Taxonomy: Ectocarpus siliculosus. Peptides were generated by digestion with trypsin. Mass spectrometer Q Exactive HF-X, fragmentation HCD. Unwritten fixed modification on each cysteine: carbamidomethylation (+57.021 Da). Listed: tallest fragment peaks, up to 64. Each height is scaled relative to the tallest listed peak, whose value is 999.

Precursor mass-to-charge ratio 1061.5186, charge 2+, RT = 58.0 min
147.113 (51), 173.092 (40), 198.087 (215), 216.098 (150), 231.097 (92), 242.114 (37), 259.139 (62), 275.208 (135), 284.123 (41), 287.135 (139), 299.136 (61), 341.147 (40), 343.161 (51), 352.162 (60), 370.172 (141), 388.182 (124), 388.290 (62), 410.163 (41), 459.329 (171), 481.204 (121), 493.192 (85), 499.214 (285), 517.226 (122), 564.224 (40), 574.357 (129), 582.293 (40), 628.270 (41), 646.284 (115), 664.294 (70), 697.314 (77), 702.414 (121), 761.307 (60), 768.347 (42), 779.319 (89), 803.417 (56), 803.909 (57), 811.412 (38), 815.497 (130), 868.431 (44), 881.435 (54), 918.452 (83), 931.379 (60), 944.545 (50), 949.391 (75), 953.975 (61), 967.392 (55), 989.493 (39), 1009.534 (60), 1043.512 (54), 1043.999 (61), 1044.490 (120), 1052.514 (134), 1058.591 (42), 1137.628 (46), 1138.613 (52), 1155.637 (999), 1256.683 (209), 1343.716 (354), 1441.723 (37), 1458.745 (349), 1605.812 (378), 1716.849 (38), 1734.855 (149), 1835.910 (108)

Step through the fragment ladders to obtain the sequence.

Precursor m/z = 1061.5186, charge = 2+, neutral mass = 2121.023 Da.

y series, read from the C-terminus, beginning at water plus a proton (19.018):
y1 147.113: +128.095 = K
y2 275.208: +128.095 = K
y3 388.290: +113.082 = L/I
y4 459.329: +71.039 = A
y5 574.357: +115.028 = D
y6 702.414: +128.057 = Q
y7 815.497: +113.083 = L/I
y8 944.545: +129.048 = E
y9 1058.591: +114.046 = N
y10 1155.637: +97.046 = P
y11 1256.683: +101.046 = T
y12 1343.716: +87.033 = S
y13 1458.745: +115.029 = D
y14 1605.812: +147.067 = F
y15 1734.855: +129.043 = E
y16 1835.910: +101.055 = T
What is left from the last y ion to MH+: 286.12 = an unresolved gap

The b-ion series, read from the N-terminus, with a start of 1.007 (one proton):
b? 216.098: +215.091 = a gap that may be N + T, or Q + S (this step gives no order)
b? 287.135: +71.037 = A
b? 388.182: +101.047 = T
b? 517.226: +129.044 = E
b? 664.294: +147.068 = F
b? 779.319: +115.025 = D
b? 967.392: +188.073 = a gap that may be G + M, or S + T (this step gives no order)

Putting the steps together: [215.091]ATEFDSTPNELQDALKK. This is not a full sequence. L is written for L/I.

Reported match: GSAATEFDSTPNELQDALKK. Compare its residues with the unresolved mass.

215.091 Da is GSA, whose residues add up to 215.091.
Peptide mass: 2121.023 Da (calculated).

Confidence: 0.99
Labelled peaks:
y1 147.113
y2 275.208
y3 388.290
y4 459.329
y5 574.357
y6 702.414
y7 815.497
y8 944.545
y9 1058.591
y10 1155.637
y11 1256.683
y12 1343.716
y13 1458.745
y14 1605.812
y14++ 803.417
y15 1734.855
y16 1835.910
y16++ 918.452
y17++ 953.975
y18++ 989.493
b3 216.098
b4 287.135
b5 388.182
b6 517.226
b7 664.294
b8 779.319
b10 967.392
y10-H2O 1137.628
y10-NH3 1138.613
y13-NH3 1441.723
y15-H2O 1716.849
b3-H2O 198.087
b5-H2O 370.172
b6-H2O 499.214
b7-H2O 646.284
b8-H2O 761.307
b10-H2O 949.391
a4 259.139
prec-H2O++ 1052.514
AT internal 173.092
TE internal 231.097
PNE internal 341.147
TEFD internal 493.192
PNELQD internal 697.314